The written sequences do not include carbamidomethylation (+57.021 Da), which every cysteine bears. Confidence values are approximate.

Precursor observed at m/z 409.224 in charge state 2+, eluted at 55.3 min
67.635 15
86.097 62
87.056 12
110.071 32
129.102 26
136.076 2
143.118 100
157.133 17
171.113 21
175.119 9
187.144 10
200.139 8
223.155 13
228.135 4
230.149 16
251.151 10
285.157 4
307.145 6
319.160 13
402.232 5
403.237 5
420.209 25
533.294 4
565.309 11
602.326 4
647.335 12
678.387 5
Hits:
* GLNITKGD (almost certain, 98%)
Monoisotopic mass: 816.4341 Da
Protein match: Carboxy-terminal-processing protease (ctpA, Q88CX2)
Neutral mass: 816.433 Da
Fragment matches: 86.10 immonium L/I, 87.06 immonium N, 143.12 a2, 171.11 b2, 200.14 LN-CO internal, 228.14 LN internal, 230.15 TK internal, 285.16 b3, 319.16 y3, 420.21 y4, 533.29 y5, 647.34 y6

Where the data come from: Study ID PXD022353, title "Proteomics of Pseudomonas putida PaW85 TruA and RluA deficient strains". The sample comes from Pseudomonas putida KT2440. Sample details: strain: PaW85 (KT2440 isogenic); material: whole cells; genotype: rluA deletion; medium: M9 glucose + casamino acids; time: mid-log phase. The peptides come from proteins digested with trypsin. Instrument = LTQ Orbitrap XL.